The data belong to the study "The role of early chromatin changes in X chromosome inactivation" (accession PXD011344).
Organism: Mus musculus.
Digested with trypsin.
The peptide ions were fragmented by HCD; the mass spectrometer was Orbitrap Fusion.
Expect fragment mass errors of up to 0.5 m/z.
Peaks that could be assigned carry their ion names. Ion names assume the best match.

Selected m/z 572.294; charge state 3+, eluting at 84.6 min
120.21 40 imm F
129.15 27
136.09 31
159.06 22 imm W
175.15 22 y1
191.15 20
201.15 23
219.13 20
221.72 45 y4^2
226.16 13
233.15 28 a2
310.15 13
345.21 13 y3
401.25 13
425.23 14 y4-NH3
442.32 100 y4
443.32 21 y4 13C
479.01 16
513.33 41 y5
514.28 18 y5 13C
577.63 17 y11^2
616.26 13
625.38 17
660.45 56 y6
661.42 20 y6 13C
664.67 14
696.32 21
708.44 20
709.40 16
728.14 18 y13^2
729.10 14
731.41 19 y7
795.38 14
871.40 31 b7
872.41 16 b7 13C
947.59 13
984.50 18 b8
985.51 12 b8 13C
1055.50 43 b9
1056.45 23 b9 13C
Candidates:
1. FLWDHGDIAFAPLGR (99%)
Elemental formula: C82H115N21O20; Calculated mass: 1713.8627 Da; Backbone bonds with an ion: 9 of 14; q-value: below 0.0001; Neutral mass: 1713.860 Da; Order taken from the database: F1-L2, W3-D4, H5-D7, L13-G14